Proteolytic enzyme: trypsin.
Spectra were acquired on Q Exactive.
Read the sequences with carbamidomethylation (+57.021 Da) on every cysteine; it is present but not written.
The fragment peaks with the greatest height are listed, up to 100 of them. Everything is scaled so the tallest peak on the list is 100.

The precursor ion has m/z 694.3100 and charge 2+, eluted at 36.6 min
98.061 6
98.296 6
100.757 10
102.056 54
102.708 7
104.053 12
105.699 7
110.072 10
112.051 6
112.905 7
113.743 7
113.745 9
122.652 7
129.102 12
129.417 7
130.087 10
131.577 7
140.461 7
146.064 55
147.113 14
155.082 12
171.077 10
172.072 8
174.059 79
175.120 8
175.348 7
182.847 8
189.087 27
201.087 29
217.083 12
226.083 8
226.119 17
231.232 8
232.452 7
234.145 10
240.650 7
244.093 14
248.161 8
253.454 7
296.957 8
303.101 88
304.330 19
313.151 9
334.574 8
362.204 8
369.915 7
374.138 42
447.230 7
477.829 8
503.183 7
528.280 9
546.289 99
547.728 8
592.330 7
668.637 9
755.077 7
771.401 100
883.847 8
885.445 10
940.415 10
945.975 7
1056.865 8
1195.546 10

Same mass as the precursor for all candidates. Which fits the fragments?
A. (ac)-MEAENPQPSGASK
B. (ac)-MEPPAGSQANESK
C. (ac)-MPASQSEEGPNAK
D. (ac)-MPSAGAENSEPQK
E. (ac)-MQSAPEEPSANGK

A
Matched b and y ion counts: 10 for A, 4 for B, 2 for C, 2 for D and 2 for E.

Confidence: secure, 99%
Peak annotations: Imm-E (102.056); Imm-M (104.053); y(1)-H2O (129.102); y(1)-NH3 (130.087); a(1) (146.064); y(1) (147.113); b(1) (174.059); internal-EA (201.087); internal-EN-H2O (226.083); internal-PQ (226.119); y(2) (234.145); internal-EN (244.093); b(2) (303.101); internal-QPS (313.151); y(4) (362.204); b(3) (374.138); b(4) (503.183); y(6)-H2O (528.280); y(6) (546.289); y(8) (771.401); y(9) (885.445)